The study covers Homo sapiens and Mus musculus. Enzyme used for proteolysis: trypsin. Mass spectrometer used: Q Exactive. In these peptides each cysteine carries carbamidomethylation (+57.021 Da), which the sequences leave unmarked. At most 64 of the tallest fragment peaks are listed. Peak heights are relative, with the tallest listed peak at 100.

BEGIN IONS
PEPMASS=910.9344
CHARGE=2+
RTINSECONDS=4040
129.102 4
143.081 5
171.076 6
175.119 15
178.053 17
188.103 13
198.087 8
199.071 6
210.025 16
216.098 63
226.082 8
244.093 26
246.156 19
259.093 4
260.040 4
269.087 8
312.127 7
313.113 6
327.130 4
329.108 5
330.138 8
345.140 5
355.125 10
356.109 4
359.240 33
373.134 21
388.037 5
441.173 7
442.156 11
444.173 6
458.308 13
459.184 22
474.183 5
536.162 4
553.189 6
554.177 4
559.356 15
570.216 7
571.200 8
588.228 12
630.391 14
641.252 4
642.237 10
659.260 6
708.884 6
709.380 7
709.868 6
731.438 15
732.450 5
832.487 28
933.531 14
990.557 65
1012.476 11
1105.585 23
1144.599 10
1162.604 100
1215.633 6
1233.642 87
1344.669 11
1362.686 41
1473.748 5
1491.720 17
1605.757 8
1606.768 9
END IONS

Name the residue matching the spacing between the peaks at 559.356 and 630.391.
Observed difference: 71.035. Matching residue: alanine (A). Residue mass: 71.037.

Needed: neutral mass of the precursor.
1819.854 Da, from (m/z − 1.00728) × 2.

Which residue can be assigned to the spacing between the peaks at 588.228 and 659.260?
Measured gap 71.032 versus residue mass 71.037: a match to alanine (A).

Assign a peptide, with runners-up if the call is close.
NTNEEAGDGTTTATVLAR
Probability: 99%

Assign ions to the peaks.
y1 175.119
y2 246.156
y3 359.240
y4 458.308
y5 559.356
y6 630.391
y7 731.438
y8 832.487
y9 933.531
y10 990.557
y11 1105.585
y12 1162.604
y13 1233.642
y14 1362.686
y15 1491.720
y16 1605.757
b2 216.098
b3 330.138
b4 459.184
b5 588.228
b6 659.260
y12-H2O 1144.599
y13-H2O 1215.633
y14-H2O 1344.669
b2-H2O 198.087
b2-NH3 199.071
b3-H2O 312.127
b3-NH3 313.113
b4-H2O 441.173
b4-NH3 442.156
b5-H2O 570.216
b5-NH3 571.200
b6-H2O 641.252
b6-NH3 642.237
a2 188.103
int(NE-H2O) 226.082
int(NE) 244.093
int(EE) 259.093
int(TNE-H2O) 327.130
int(TNE) 345.140
int(NEE-H2O) 355.125
int(NEE) 373.134
int(NEEA) 444.173
int(TNEE) 474.183
y16 isotope 1606.768